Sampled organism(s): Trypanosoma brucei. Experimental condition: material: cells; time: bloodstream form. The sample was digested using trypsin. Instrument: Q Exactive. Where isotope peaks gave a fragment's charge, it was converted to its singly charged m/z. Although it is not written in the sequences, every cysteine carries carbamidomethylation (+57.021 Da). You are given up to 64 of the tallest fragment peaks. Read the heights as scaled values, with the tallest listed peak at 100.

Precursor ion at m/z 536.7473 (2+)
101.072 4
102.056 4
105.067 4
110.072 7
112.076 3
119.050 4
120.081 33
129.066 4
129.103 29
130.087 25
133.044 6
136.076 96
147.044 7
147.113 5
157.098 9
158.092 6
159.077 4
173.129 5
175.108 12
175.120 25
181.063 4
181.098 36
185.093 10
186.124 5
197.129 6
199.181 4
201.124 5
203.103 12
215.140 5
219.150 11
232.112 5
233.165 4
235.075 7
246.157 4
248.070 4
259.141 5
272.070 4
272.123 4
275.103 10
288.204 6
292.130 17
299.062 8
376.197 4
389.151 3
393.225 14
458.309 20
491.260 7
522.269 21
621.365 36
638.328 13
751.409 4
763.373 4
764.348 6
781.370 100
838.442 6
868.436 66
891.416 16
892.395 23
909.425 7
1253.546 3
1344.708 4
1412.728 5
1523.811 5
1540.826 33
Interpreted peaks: imm. Q 101.07 | imm. E 102.06 | imm. F 120.08 | imm. C(cam) 133.04 | imm. Y 136.08 | y1-17 158.09 | y1 175.12 | y2 246.16 | b2-17 275.10 | b2 292.13 | y3-17 376.20 | internal CVE 389.15 | y3 393.23 | y4 522.27 | y6-17 764.35 | y6 781.37 | y7-18 891.42 | y7-17 892.40 | y7 909.43
Hits:
- YQCVEFAR (prob. 0.99)
Formula: C47H69N13O14S; Mass error: -0.7 ppm; Explained intensity: 46%; Cleavages seen: 6 of 7; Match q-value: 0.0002; From protein: Trypanothione synthetase, putative (30M24.395, Q586P2); Position in protein: 55-62; Precursor neutral mass: 1071.480 Da; Stretches of unproven order: C3-V4